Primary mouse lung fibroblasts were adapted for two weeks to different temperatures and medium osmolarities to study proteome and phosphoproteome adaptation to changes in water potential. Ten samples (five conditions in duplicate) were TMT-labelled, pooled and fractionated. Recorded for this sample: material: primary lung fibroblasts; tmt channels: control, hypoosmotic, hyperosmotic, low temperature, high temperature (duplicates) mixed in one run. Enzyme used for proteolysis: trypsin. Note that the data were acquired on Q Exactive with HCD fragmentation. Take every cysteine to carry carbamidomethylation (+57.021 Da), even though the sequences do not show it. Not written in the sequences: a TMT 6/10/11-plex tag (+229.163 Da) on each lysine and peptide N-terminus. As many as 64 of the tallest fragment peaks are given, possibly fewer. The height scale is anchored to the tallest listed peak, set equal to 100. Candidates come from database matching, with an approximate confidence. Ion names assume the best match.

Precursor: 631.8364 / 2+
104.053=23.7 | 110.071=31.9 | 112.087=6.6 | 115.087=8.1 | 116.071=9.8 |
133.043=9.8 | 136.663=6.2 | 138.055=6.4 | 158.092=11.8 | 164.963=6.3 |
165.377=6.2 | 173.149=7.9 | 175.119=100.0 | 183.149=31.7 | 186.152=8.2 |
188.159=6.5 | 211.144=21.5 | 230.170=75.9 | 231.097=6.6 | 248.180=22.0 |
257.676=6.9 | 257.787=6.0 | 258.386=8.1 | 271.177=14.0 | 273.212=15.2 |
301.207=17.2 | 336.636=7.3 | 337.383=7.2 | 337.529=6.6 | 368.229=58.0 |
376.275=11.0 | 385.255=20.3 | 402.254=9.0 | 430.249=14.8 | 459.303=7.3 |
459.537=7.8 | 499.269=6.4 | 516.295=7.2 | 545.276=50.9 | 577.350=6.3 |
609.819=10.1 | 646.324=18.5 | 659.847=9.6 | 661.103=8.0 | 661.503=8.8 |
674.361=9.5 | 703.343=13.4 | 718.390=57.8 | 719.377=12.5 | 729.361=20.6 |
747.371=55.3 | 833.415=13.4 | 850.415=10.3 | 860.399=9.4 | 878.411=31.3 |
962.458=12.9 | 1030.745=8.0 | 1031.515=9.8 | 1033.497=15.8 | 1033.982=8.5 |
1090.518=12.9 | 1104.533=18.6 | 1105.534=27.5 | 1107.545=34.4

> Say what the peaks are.
y(1) +R 175.119; y(3) +PI 385.255; y(4) +M 516.295; y(6) +TT 718.390; y(7) +D 833.415; y(8) +E 962.458; b(1) +A 301.207; b(2) +E 430.249; b(3) +D 545.276; b(4) +T 646.324; b(5) +T 747.371; b(6) +M 878.411; y(1)-NH3 158.092; y(2)-NH3 271.177; y(3)-NH3 368.229; y(4)-NH3 499.269; b(5)-H2O 729.361; b(6)-H2O 860.399; a(1) 273.212; a(2) 402.254; a(5) 719.377; a(6) 850.415; internal-PI-CO 183.149; internal-PI 211.144; Imm-M 104.053; Imm-R-NH3 112.087; cleaved tag 230.170

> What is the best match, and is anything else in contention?
AEDTTMPIR
Match probability: 0.99

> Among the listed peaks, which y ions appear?
y1, y3, y4, y6, y7 and y8.

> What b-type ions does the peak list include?
b1, b2, b3, b4, b5 and b6.